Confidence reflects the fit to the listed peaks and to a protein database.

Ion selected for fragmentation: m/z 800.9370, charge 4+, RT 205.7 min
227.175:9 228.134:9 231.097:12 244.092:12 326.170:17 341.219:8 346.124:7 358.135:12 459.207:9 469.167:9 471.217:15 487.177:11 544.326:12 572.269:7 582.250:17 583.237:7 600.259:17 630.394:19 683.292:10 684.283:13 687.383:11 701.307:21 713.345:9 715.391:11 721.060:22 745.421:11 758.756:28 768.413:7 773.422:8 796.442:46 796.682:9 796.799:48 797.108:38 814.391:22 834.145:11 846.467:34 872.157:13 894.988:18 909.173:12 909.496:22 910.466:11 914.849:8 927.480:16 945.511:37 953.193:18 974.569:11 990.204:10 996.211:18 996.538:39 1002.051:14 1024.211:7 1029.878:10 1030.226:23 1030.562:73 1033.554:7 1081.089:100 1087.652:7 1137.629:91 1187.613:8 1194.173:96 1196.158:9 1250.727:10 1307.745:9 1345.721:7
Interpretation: LTEDQNIIITGLTSEKVEELKTDTLLQR, probability 0.99
Elemental formula: C138H238N36O50 | Calculated mass: 3199.7188 Da | Error: +0.0 ppm | Share of listed intensity explained: 78% | Bond coverage: 19 of 27 | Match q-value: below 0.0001 | Residues the ladder does not order: S14-V17, T24-R28
Fragment assignments: 630.394 [y(5)+], 745.421 [y(6)+], 846.467 [y(7)+], 974.569 [y(8)+], 1087.652 [y(9)+], 544.326 [y(9)++], 1345.721 [y(11)+], 894.988 [y(15)++], 945.511 [y(16)++], 1002.051 [y(17)++], 1030.562 [y(18)++], 687.383 [y(18)+++], 1081.089 [y(19)++], 721.060 [y(19)+++], 1137.629 [y(20)++], 758.756 [y(20)+++], 1194.173 [y(21)++], 796.442 [y(21)+++], 1250.727 [y(22)++], 834.145 [y(22)+++], 1307.745 [y(23)++], 872.157 [y(23)+++], 914.849 [y(24)+++], 953.193 [y(25)+++], 996.211 [y(26)+++], 1029.878 [y(27)+++], 459.207 [b(4)+], 701.307 [b(6)+], 814.391 [b(7)+], 927.480 [b(8)+], 326.170 [b(3)-H2O+], 683.292 [b(6)-H2O+], 684.283 [b(6)-NH3+], 910.466 [b(8)-NH3+], 796.682 [parent-NH3++++], 227.175 [int. II], 228.134 [int. NI], 231.097 [int. TE], 244.092 [int. DQ], 341.219 [int. NII], 346.124 [int. TED], 358.135 [int. DQN], 471.217 [int. DQNI], 487.177 [int. EDQN], 996.538 [y(26)+++ iso1]

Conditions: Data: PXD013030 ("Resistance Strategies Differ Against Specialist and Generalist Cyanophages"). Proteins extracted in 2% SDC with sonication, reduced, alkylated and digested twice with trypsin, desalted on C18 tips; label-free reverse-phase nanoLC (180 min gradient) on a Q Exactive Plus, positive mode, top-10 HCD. Sample details: organism: Synechococcus; treatment: cyanophage infection. Digestion was done with trypsin. The technique used to fragment the peptides was HCD.